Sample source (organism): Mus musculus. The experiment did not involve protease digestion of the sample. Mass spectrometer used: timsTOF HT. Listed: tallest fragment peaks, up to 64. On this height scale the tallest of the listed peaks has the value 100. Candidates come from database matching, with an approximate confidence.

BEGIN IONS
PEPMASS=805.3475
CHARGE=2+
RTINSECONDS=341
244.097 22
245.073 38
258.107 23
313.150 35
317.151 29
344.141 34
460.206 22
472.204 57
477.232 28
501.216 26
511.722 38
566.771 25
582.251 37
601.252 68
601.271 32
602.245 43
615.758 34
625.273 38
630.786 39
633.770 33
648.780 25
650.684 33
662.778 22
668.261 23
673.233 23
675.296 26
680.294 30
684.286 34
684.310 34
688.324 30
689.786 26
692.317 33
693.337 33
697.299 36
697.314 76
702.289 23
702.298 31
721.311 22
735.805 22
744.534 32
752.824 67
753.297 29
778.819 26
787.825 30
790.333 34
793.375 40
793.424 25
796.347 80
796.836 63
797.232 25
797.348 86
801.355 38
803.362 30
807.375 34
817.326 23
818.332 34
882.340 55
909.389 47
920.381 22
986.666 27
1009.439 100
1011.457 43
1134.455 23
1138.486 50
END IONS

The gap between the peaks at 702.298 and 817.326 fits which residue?
It works out to 115.028, which fits aspartate (D) (residue mass 115.027).

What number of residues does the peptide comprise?
14 residues in total.

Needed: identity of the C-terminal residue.
It is serine (S).

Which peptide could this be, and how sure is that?
EDVQETDTSQKDQS
Est. probability: 99%

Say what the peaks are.
m/z 477.232: y4
m/z 692.317: y6
m/z 793.375: y7
m/z 1009.439: y9
m/z 1138.486: y10
m/z 633.770: y11++
m/z 245.073: b2
m/z 344.141: b3
m/z 472.204: b4
m/z 601.252: b5
m/z 702.298: b6
m/z 817.326: b7
m/z 752.824: b13++
m/z 460.206: y4-NH3
m/z 675.296: y6-NH3
m/z 625.273: y11-NH3++
m/z 684.286: b6-H2O
m/z 680.294: b12-NH3++
m/z 796.347: parent-H2O++
m/z 796.836: parent-NH3++

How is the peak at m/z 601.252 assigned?
It is b5 at m/z 601.252: the first 5 residues (EDVQE), charge 1+.

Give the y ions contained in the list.
y4, y6, y7, y9, y10 and y11.

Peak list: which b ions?
b2, b3, b4, b5, b6, b7 and b13.